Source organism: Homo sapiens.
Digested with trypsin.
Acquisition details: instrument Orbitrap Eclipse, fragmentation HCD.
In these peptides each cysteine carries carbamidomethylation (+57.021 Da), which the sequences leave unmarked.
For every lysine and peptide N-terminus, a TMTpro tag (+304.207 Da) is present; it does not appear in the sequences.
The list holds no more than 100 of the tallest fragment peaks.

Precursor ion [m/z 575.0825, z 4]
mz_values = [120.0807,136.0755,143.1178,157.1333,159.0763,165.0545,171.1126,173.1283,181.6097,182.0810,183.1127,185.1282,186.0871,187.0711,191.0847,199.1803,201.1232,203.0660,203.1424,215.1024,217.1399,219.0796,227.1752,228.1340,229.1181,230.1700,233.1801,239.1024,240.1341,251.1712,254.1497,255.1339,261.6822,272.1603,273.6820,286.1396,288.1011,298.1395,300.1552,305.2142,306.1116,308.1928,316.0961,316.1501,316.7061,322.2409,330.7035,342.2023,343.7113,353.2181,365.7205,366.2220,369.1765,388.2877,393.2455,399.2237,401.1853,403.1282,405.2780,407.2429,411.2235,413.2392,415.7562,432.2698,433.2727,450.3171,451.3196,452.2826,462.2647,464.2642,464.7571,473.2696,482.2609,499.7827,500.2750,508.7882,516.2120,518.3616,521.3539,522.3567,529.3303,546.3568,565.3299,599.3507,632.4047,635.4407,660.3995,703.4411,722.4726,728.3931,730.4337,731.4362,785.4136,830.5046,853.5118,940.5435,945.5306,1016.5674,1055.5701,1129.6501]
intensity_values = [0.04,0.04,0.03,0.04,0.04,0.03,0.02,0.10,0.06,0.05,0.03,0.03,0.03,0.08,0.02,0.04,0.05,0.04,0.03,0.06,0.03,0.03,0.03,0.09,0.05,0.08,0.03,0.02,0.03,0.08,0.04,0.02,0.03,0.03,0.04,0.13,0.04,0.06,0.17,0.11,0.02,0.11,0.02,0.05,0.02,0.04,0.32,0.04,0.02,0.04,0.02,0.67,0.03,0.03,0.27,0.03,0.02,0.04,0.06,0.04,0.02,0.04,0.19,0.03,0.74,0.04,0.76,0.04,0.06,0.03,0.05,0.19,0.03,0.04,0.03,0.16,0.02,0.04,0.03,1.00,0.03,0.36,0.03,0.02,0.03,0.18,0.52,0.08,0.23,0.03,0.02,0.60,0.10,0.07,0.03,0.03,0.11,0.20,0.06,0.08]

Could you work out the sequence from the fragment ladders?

In neutral form, the 4+ precursor at m/z 575.0825 has a mass of 2296.301 Da.

y ions, from the C-terminus, starting at water plus a proton (19.018):
y1 451.3196: +432.3018 = K(+304.21)
y2 522.3567: +71.0371 = A
y3 635.4407: +113.0840 = L/I
y4 722.4726: +87.0319 = S
y5 853.5118: +131.0392 = M
y6 940.5435: +87.0317 = S
y7 1055.5701: +115.0266 = D
Delta (MH+ - last y): 1241.74 = an open gap

For the b series, read from the N-terminus and start from a proton (1.007):
b1 433.2727: +432.2654 = Q with the terminal +304.21
b2 546.3568: +113.0841 = L/I
b3 660.3995: +114.0427 = N
b4 731.4362: +71.0367 = A
b5 830.5046: +99.0684 = V
b6 945.5306: +115.0260 = D
b7 1016.5674: +71.0368 = A
b8 1129.6501: +113.0827 = L/I

From b 1129.6501, y 1055.5701 and the neutral mass: 113.10 = L/I

With a calculated mass of 2296.296 Da, QLNAVDALIDSMSLAK is the matched peptide. Note that the steps do not separate L from I.

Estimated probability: 99%
Fragment ions: {"y2": 522.36, "y1": 451.32, "b1": 433.27, "b4": 731.44, "b3": 660.40, "b2": 546.36, "y4": 722.47, "b7": 1016.57, "y3": 635.44, "int DAL": 300.16, "int AVD": 286.14, "tag ion": 305.21, "b6": 945.53, "int SL-28": 173.13, "int LN": 228.13, "a4": 703.44, "int DA": 187.07, "b8": 1129.65, "b5": 830.50, "y6-17^2+": 462.26, "y7": 1055.57, "int VD": 215.10, "a1": 405.28, "int IDS-18": 298.14, "int ID": 229.12, "int IDS": 316.15, "int SL": 201.12, "int SMS-18": 288.10, "int DALI": 413.24, "int LID": 342.20, "a2": 518.36, "int AL-28": 157.13, "int SLA-18": 254.15, "int DS": 203.07, "int DA-28": 159.08, "int LI-28": 199.18, "a3": 632.40, "int AL": 185.13, "y6": 940.54, "y5": 853.51, "int SM": 219.08, "int SLA": 272.16, "int AV-28": 143.12, "int SL-18": 183.11, "y2^2+": 261.68, "int NA": 186.09, "b2-17": 529.33, "int LI": 227.18, "int VDAL": 399.22, "int SM-28": 191.08, "int SMS": 306.11, "int AV": 171.11}